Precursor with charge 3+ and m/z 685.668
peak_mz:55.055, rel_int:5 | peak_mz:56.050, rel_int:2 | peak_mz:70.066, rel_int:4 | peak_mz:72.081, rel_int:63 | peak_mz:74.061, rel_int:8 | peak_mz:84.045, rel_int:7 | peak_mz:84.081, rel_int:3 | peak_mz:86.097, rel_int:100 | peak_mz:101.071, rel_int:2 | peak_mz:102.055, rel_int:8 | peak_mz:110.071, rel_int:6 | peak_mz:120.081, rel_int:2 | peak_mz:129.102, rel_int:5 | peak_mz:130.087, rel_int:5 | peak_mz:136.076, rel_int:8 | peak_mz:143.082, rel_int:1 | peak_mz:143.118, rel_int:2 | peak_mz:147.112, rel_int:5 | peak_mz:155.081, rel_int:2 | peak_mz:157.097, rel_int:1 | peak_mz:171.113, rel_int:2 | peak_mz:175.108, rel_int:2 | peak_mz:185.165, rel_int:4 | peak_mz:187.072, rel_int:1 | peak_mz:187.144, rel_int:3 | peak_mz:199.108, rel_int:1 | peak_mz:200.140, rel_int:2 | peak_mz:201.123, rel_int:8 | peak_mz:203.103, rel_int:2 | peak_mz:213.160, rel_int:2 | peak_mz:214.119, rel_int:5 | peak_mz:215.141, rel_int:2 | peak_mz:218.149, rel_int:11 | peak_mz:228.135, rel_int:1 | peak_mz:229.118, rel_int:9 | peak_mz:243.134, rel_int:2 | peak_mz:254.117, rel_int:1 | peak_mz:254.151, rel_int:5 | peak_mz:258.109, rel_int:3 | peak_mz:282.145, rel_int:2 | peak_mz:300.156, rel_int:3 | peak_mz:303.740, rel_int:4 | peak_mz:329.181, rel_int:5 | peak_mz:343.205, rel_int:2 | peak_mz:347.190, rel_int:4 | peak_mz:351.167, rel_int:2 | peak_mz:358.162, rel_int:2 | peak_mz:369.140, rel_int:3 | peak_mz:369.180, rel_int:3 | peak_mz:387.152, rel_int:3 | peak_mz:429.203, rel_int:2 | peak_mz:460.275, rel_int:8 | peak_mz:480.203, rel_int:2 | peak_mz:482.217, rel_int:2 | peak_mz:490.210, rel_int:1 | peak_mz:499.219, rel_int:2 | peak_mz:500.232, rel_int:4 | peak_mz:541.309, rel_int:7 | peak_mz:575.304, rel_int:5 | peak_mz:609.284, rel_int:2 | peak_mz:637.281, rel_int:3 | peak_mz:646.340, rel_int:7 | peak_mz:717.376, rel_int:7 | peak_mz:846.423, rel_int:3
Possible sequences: {"(-17.03)-QGISMHMQTLVEAADLEAK": 0.99}
Formula: C87H143N23O30S2 | Calculated mass: 2053.9813 Da | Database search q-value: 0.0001 | Observed mass: 2053.982 Da | Order not fixed by the main ion series: Q1-I3, M5-H6, M7-T9, L10-V11
Assignments: imm(V) (72.081), y1²⁺ (74.061), a1 (84.045), imm(K-NH3) (84.081), imm(L/I) (86.097), imm(Q) (101.071), imm(E) (102.055), imm(H) (110.071), y1-H2O (129.102), y1-NH3 (130.087), int(AA) (143.082), int(GI-CO) (143.118), y1 (147.112), int(GI) (171.113), int(LV-CO) (185.165), int(AD) (187.072), int(TL-CO) (187.144), y2-H2O (200.140), y2-NH3 (201.123), int(LV) (213.160), int(TL) (215.141), y2 (218.149), int(VE) (229.118), int(LE) (243.134), a3 (254.151), int(AAD) (258.109), b3 (282.145), int(VEA) (300.156), y3-H2O (329.181), y3 (347.190), b4-H2O (351.167), int(DLE) (358.162), b4 (369.180), int(EAAD) (387.152), y4 (460.275), b9-H2O²⁺ (490.210), b9²⁺ (499.219), y5 (575.304), a6 (609.284), b6 (637.281), y6 (646.340), y7 (717.376), y8 (846.423)

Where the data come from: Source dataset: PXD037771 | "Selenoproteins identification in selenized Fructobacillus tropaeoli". Biological source: Fructobacillus tropaeoli. Conditions of this sample: strain: CRL 2034; material: cell-free extract; medium: MRSf; time: 24 h growth; extract: size-exclusion chromatography selenium peak fraction, trypsin digest. Proteins were digested with trypsin. MS/MS on Q Exactive HF, fragmentation by HCD.